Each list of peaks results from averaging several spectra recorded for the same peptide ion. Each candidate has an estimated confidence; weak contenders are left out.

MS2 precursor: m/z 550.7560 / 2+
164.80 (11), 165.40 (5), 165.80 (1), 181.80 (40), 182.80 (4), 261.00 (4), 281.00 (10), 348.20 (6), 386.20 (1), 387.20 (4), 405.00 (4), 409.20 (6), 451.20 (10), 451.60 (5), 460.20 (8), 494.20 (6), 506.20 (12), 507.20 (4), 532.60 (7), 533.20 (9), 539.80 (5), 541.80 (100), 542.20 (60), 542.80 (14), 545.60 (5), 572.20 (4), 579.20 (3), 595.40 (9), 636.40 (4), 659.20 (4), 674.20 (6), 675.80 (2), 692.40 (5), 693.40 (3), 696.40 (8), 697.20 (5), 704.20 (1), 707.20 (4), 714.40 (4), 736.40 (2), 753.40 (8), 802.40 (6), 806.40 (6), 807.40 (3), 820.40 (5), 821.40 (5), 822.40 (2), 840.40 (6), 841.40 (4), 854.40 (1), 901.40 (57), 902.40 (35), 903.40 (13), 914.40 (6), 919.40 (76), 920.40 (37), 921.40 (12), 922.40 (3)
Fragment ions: y1 (181.80); b2 (261.00); y2 (281.00); b3 (348.20); b4-H2O (387.20); y3 (409.20); b5 (506.20); b5 M+1 (507.20); p-H2O^2 (541.80); y4 (595.40); b6-H2O (674.20); b6 (692.40); b6 M+1 (693.40); y5 (696.40); y6-NH3 (736.40); y6 (753.40); b7-H2O (802.40); b7 (820.40); y7 (840.40); b8-H2O (901.40); b8-H2O M+1 (902.40); b8 (919.40); b8 M+1 (920.40)
Plausible peptides:
- [Acetyl]-AFSGTWQVY (high)
PTMs: acetylation on the N-terminus | Calculated mass: 1099.4975 Da | Intensity explained: 65% | From protein: Fatty acid-binding protein 10-A, liver basic (fabp10a, Q9I8L5) | Order taken from the database: A1-F2

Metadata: The sample was taken from Danio rerio. The spectra were recorded with CID fragmentation. Low-resolution MS/MS; allow 0.5 m/z on fragment masses.